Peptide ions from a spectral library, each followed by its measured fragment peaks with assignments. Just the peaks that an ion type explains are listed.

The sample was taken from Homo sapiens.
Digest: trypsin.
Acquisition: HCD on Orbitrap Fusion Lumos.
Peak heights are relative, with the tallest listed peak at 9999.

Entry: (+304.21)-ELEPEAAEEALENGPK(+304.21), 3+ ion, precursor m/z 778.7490
{272.12, 546} (internal EAA)
{274.69, 669} (y_2 2+)
{298.14, 1500} (internal PEA)
{305.21, 473} (whole tag)
{312.12, 630} (internal AEE-H2O)
{330.13, 1156} (internal AEE)
{369.18, 550} (internal PEAA)
{401.17, 411} (internal EAAE)
{434.26, 1003} (b_1)
{451.32, 1950} (y_1)
{498.22, 1012} (internal PEAAE)
{547.34, 1152} (b_2)
{548.37, 4204} (y_2)
{605.39, 3945} (y_3)
{627.26, 725} (internal PEAAEE)
{648.39, 432} (a_3)
{676.38, 9999} (b_3)
{702.41, 1113} (y_4-NH3)
{719.44, 2798} (y_4)
{830.47, 550} (y_5-H2O)
{831.45, 1689} (y_5-NH3)
{848.48, 1500} (y_5)
{902.48, 3156} (b_5)
{944.54, 581} (y_6-NH3)
{961.56, 597} (y_6)
{973.52, 3386} (b_6)
{1044.55, 2783} (b_7)
{1173.59, 1194} (b_8)
{1302.64, 856} (b_9)
{1373.67, 771} (b_10)
Assignment confidence: 99%

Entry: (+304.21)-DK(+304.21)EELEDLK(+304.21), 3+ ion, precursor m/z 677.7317
{305.21, 3182} (whole tag)
{420.24, 4358} (b_1)
{451.32, 8067} (y_1)
{491.30, 2169} (b_3 2+)
{555.82, 4629} (b_4 2+)
{564.40, 9999} (y_2)
{612.36, 2407} (b_5 2+)
{671.73, 1431} (precursor-H2O 3+)
{672.06, 2857} (precursor-H2O 3+ isotope)
{679.43, 4835} (y_3)
{734.39, 8798} (b_7 2+)
{734.90, 8872} (b_7 2+ isotope)
{790.94, 2237} (b_8 2+)
{791.44, 2948} (y_4-NH3)
{806.48, 2798} (y_8 2+)
{806.98, 3795} (y_8 2+ isotope)
{808.47, 3480} (y_4)
{921.56, 3190} (y_5)
{1050.60, 1683} (y_6)
{1110.63, 1022} (b_4)
{1179.64, 1189} (y_7)
{1352.75, 1029} (b_6)
{1467.78, 2619} (b_7)
{1468.79, 3092} (b_7 isotope)
Assignment confidence: 99%